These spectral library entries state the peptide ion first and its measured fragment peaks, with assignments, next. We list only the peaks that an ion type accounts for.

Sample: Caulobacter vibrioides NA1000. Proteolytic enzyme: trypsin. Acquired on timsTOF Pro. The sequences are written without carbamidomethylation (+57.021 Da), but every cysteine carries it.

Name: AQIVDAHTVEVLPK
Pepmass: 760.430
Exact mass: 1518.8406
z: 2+
peak_mz    INTENSITY  ion
200.101    3          b2
226.155    3          y2-18
244.165    34         y2
313.188    19         b3
357.248    9          y3
412.254    4          b4
425.177    3          DAHT internal
429.237    3          TVEV internal
456.317    7          y4
461.772    3          y8(2+)
527.286    8          b5
554.807    7          y10(2+)
585.362    6          y5
684.428    4          y6
735.379    8          b7
785.479    11         y7
836.428    9          b8
917.484    4          b9-18
922.533    12         y8
935.499    5          b9
993.575    14         y9
1064.539   19         b10
1108.604   15         y10
1163.609   15         b11
1207.667   25         y11
1276.687   7          b12
1320.743   18         y12
1519.851   100        precursor
//
Confidence in the match: firm

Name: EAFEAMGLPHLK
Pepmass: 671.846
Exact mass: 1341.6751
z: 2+
peak_mz    INTENSITY  ion
249.124    7          FE-28 internal
277.119    10         FE internal
302.155    6          MGL internal
330.146    8          b3-18
348.158    18         b3
348.204    14         LPH internal
397.250    8          y3
459.190    15         b4-18
476.302    9          y4-18
477.195    13         b4
494.308    100        y4
530.225    10         b5-18
548.238    5          b5
607.396    17         y5
664.414    71         y6
795.455    54         y7
866.495    37         y8
977.533    11         y9-18
995.540    52         y9
1142.601   11         y10
//
Confidence in the match: firm

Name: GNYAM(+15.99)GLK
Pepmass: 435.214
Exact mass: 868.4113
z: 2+
peak_mz    INTENSITY  ion
260.194    7          y2
276.099    25         AM(+15.99)G internal
317.222    18         y3
389.145    11         b4-17
400.256    45         y4-64
464.254    47         y4
471.293    100        y5-64
535.289    94         y5
634.356    63         y6-64
698.353    37         y6
//
Confidence in the match: firm